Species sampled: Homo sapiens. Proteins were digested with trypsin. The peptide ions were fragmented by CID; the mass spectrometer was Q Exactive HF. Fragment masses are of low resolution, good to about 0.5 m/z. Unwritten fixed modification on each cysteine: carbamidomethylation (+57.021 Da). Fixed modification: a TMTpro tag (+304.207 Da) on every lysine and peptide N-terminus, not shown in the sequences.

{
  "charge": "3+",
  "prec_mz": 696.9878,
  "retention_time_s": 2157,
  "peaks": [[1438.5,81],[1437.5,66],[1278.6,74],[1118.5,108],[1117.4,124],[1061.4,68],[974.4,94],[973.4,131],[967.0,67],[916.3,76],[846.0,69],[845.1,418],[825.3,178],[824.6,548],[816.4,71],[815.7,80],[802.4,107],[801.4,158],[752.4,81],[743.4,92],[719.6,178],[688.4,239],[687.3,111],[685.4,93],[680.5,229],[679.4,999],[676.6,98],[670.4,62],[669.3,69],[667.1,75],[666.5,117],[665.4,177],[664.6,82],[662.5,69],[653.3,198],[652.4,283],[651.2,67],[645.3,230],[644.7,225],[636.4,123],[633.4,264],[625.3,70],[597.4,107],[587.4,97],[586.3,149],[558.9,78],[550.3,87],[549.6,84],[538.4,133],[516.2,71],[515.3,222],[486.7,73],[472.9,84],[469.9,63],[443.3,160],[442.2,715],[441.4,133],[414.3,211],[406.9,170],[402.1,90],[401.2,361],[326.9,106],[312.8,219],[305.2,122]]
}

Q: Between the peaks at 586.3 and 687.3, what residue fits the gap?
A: The peaks are 101.0 apart, matching threonine (T) with residue mass 101.0.

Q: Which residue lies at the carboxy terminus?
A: R (arginine).

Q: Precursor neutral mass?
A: 2087.942 Da = 3 × (m/z − 1.00728).

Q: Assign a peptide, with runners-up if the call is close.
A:
1. HPLCCGSGDNTANPER: 99%

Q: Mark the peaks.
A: 326.9 -> b3++ | 401.2 -> y3 | 402.1 -> y3 iso1 | 406.9 -> b4++ | 414.3 -> a1 | 442.2 -> b1 | 443.3 -> b1 iso1 | 486.7 -> b5++ | 515.3 -> y4 or b6++ | 558.9 -> b7++ | 586.3 -> y5 | 644.7 -> b9++ | 652.4 -> b3 | 669.3 -> y6-H2O | 687.3 -> y6 | 719.6 -> y13++ | 743.4 -> b11-H2O++ | 752.4 -> b11++ | 801.4 -> y7 | 824.6 -> y15++ | 845.1 -> b13++ | 916.3 -> y8 | 973.4 -> y9 | 974.4 -> y9 iso1 | 1117.4 -> y11 | 1118.5 -> y11 iso1 | 1437.5 -> y13

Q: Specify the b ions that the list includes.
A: b1, b3, b4, b5, b7, b9, b11 and b13.